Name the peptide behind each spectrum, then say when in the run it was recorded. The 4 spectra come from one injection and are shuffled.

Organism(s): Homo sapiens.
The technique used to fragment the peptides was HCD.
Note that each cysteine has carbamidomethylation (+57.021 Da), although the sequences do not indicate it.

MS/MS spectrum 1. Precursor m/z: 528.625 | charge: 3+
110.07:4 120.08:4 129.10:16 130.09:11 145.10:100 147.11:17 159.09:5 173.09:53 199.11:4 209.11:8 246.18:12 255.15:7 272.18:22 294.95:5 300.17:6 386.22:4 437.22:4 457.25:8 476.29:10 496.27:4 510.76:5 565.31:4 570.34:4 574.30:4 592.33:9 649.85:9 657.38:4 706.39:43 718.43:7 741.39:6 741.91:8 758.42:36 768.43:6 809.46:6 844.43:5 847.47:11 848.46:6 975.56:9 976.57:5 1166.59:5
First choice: TALDAHKELEMVVK - 0.99
Fragment annotation:
- 147.11: y1
- 246.18: y2
- 476.29: y4
- 718.43: y6
- 847.47: y7
- 975.56: y8
- 592.33: y10^2
- 649.85: y11^2
- 706.39: y12^2
- 741.91: y13^2
- 173.09: b2
- 129.10: y1-H2O
- 130.09: y1-NH3
- 145.10: a2
- 209.11: int. AH
- 437.22: int. LDAH
- 110.07: imm(H)
Elution time: 39.5 minutes

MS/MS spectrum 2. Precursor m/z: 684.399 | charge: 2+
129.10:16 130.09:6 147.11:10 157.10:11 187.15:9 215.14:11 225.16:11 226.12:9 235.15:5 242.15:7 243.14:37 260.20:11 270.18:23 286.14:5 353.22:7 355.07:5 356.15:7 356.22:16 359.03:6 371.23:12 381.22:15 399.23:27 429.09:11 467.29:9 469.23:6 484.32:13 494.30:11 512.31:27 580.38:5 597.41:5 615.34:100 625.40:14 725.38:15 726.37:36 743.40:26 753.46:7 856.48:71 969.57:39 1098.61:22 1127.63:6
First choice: GVLEILQPEEIK - 0.99
Fragment annotation:
- 147.11: y1
- 260.20: y2
- 615.34: y5
- 743.40: y6
- 856.48: y7
- 969.57: y8
- 1098.61: y9
- 157.10: b2
- 270.18: b3
- 399.23: b4
- 512.31: b5
- 625.40: b6
- 753.46: b7
- 130.09: y1-NH3
- 371.23: y3-H2O
- 725.38: y6-H2O
- 726.37: y6-NH3
- 381.22: b4-H2O
- 494.30: b5-H2O
- 129.10: a2
- 484.32: a5
- 215.14: int. LE-CO
- 226.12: int. QP
- 242.15: int. LQ
- 243.14: int. LE
- 356.15: int. PEE
- 356.22: int. LEI
- 469.23: int. PEEI
Elution time: 48.6 minutes

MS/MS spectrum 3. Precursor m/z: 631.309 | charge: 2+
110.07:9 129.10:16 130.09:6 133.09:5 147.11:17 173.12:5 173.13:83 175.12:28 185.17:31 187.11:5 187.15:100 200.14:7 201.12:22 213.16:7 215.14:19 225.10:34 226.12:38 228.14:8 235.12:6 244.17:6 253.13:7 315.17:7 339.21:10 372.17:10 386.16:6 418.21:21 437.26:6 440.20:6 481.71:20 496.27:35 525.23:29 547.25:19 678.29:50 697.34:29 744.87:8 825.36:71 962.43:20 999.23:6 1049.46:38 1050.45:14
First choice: LVSHFMENER - 0.99
Fragment annotation:
- 175.12: y1
- 418.21: y3
- 547.25: y4
- 678.29: y5
- 825.36: y6
- 962.43: y7
- 481.71: y7^2
- 1049.46: y8
- 525.23: y8^2
- 213.16: b2
- 437.26: b4
- 697.34: b6-H2O
- 185.17: a2
- 187.11: int. VS
- 225.10: int. SH
- 372.17: int. SHF
- 110.07: imm(H)
Elution time: 48.8 minutes

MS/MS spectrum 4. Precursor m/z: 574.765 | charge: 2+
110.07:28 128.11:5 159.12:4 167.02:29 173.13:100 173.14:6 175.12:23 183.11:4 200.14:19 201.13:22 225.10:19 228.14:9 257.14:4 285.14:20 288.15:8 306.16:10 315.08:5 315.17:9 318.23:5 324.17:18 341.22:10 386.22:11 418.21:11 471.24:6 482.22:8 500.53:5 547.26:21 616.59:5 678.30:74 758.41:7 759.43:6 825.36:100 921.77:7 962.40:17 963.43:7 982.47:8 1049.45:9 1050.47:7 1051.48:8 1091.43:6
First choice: VSHFMENER - 0.99
Fragment annotation:
- 175.12: y1
- 418.21: y3
- 547.26: y4
- 678.30: y5
- 825.36: y6
- 1049.45: y8
- 324.17: b3
- 471.24: b4
- 306.16: b3-H2O
- 159.12: a2
- 225.10: int. SH
- 257.14: int. HF-CO
- 285.14: int. HF
- 110.07: imm(H)
Elution time: 48.8 minutes